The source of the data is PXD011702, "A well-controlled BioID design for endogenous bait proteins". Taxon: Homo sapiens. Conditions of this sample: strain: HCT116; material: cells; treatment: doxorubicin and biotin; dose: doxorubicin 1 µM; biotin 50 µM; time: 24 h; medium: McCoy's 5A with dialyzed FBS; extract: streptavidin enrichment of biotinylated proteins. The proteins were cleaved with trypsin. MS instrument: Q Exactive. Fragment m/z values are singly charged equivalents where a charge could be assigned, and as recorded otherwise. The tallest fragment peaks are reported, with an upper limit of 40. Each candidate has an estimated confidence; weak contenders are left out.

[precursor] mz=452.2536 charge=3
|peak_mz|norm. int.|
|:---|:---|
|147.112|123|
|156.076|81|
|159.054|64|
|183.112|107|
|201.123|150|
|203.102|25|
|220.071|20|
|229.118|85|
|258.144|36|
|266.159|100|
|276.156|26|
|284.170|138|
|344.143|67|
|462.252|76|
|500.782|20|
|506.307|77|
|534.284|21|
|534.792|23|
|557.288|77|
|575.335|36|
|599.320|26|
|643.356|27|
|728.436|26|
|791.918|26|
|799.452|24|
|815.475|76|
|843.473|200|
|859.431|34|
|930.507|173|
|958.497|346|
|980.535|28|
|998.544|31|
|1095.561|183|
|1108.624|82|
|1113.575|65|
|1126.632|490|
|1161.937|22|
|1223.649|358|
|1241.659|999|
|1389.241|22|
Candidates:
1. LDDLVRPYVHK (99%)
PTMs: none | Monoisotopic mass: 1353.7405 Da | Precursor error: -1.1 ppm | Backbone bonds with an ion: 7 of 10 | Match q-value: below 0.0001 | Protein: Splicing factor 3B subunit 1 (SF3B1, O75533) | Location: 563-573 | Species: Homo sapiens | Order not fixed by the main ion series: L4-V5, P7-V9
Ions assigned: 1241.659 y10 | 1126.632 y9 | 1223.649 y10-H2O | 201.123 a2 | 284.170 y2 | 147.112 y1 | 266.159 y2-H2O | 229.118 b2 | 1108.624 y9-H2O | 506.307 y8++ | 344.143 b3 | 643.356 y5 | 799.452 y6